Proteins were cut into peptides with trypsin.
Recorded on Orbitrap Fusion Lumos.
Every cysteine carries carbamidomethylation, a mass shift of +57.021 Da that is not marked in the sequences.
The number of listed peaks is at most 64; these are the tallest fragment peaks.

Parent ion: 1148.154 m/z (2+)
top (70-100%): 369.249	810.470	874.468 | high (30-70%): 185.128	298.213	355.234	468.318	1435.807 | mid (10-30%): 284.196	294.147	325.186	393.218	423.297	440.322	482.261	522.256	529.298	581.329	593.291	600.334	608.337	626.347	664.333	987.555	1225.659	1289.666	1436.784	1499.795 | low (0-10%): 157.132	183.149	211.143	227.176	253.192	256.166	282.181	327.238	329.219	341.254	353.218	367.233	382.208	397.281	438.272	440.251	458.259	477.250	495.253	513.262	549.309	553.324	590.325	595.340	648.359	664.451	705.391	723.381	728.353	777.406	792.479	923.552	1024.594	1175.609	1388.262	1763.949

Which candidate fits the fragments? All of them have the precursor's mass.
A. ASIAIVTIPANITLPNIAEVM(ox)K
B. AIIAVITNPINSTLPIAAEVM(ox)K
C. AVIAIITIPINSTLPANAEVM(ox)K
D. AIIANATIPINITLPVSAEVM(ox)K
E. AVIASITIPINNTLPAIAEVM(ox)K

B

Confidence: 0.99
Annotated peaks:
y2 +M(ox)K: 294.147
y3 +V: 393.218
y4 +E: 522.256
y5 +A: 593.291
y6 +A: 664.333
y7 +I: 777.406
y8 +P: 874.468
y9 +L: 987.555
y12 +NST: 1289.666
y14 +PI: 1499.795
b2 +AI: 185.128
b3 +I: 298.213
b4 +A: 369.249
b5 +V: 468.318
y3-64: 329.219
y4-64: 458.259
y5-64: 529.298
y6-64: 600.334
y8-64: 810.470
y9-64: 923.552
y10-64: 1024.594
y14-64: 1435.807
a2: 157.132
a4: 341.254
a5: 440.322
internal-PI-28: 183.149
internal-PI: 211.143
internal-II: 227.176
internal-IAA: 256.166
internal-PIA: 282.181
internal-IAV: 284.196
internal-NPI: 325.186
internal-PIAA: 353.218
internal-IIAV: 397.281
internal-PIAAE: 482.261
internal-PINST: 513.262
internal-PIAAEV: 581.329
internal-PINSTL: 626.347